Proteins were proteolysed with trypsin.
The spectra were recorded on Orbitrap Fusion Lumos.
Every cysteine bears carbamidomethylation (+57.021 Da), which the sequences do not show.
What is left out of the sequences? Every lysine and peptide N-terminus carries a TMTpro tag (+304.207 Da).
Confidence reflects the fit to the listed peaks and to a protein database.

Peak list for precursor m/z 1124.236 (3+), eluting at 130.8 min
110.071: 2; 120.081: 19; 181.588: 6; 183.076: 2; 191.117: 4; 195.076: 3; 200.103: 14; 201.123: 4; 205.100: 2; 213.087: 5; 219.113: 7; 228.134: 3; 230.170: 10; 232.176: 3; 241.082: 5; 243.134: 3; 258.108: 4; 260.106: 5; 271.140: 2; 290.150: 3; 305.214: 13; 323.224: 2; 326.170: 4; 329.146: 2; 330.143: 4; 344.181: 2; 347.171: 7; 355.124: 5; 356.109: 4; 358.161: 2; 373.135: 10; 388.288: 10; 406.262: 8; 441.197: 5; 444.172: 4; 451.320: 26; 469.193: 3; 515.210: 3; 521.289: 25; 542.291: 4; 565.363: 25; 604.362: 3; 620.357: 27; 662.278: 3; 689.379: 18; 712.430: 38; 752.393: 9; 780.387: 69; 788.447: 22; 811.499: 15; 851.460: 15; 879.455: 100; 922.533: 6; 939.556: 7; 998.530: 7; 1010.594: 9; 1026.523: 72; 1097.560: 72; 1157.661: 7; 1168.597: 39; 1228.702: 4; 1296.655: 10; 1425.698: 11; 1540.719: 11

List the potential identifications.
TDVCVFAAQEDLETMQAFAQVFNK 99%

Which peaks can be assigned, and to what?
imm(F) 120.081, internal-FA-CO 191.117, internal-AQ 200.103, internal-FA 219.113, internal-QV 228.134, internal-LE 243.134, internal-QE 258.108, internal-VC 260.106, internal-AAQ 271.140, internal-FAA 290.150, cleaved tag 305.214, internal-LET-H2O 326.170, internal-AQE 329.146, internal-LET 344.181, internal-QAF 347.171, internal-QED-H2O 355.124, internal-EDL 358.161, internal-QED 373.135, b1+ 406.262, internal-AQED 444.172, y1+ 451.320, b2+ 521.289, y2+ 565.363, b3+ 620.357, y3+ 712.430, a4+ 752.393, b4+ 780.387, y4+ 811.499, a5+ 851.460, b5+ 879.455, y5-NH3+ 922.533, y5+ 939.556, a6+ 998.530, y6+ 1010.594, b6+ 1026.523, b7+ 1097.560, y7+ 1157.661, b8+ 1168.597, y8+ 1228.702, b9+ 1296.655, b10+ 1425.698, b11+ 1540.719

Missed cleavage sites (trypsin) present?
None present.